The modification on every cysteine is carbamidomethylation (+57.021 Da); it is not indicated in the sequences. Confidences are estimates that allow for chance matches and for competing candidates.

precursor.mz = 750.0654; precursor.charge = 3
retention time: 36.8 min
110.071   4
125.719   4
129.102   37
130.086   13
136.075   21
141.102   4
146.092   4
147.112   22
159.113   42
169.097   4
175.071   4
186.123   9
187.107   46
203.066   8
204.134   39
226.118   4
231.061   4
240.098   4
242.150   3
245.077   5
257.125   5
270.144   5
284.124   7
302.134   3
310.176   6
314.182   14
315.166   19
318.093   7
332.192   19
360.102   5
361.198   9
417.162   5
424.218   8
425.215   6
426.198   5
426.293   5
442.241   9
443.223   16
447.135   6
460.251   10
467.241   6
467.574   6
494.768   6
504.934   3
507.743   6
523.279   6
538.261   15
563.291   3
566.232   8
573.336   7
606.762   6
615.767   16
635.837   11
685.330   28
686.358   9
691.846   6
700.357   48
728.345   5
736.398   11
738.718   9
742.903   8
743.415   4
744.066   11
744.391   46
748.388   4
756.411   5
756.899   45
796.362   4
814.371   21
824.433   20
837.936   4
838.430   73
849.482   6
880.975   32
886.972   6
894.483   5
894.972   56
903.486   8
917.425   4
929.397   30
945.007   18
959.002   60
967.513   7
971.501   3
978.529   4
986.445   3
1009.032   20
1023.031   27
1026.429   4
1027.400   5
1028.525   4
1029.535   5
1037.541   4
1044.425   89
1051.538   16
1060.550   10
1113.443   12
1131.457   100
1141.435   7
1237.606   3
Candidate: LRRPSYTNGPQEIYIQQGK [0.99]
Molecular formula: C99H158N30O30
Calculated monoisotopic mass: 2247.1760 Da
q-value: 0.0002
From protein: Glycinin G1 (GY1, P04776)
Termini: one end was not made by the enzyme
Identified fragments: y1 147.112; y2 204.134; y3 332.192; y4 460.251; y5 573.336; y6 736.398; y7 849.482; y8 978.529; b3 426.293; b8(2+) 494.768; b9(2+) 523.279; b11(2+) 635.837; b12(2+) 700.357; b13(2+) 756.899; b14(2+) 838.430; b15(2+) 894.972; b16(2+) 959.002; b17(2+) 1023.031; b18(2+) 1051.538; y1-18 129.102; y1-17 130.086; y2-18 186.123; y2-17 187.107; y3-18 314.182; y3-17 315.166; y4-18 442.241; y4-17 443.223; b6-17 756.411; b8-17 971.501; b9-17 1028.525; b10-17(2+) 563.291; b12-17(2+) 691.846; b13-17(2+) 748.388; p-18(3+) 744.066; p-17(3+) 744.391; internal PQ 226.118; internal IQ 242.150; internal QQ 257.125; Y immonium 136.075; b9-17 isotope 1029.535

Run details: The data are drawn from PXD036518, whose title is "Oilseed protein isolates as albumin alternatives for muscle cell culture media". Experimental condition: organism: Glycine max; material: soybean protein isolate; extract: alkaline extraction, acid precipitation, soluble at pH 7.2, ultrafiltration 3 kDa. The digesting enzyme was trypsin. Mass spectrometer: Orbitrap Exploris 480. Fragmentation method: HCD.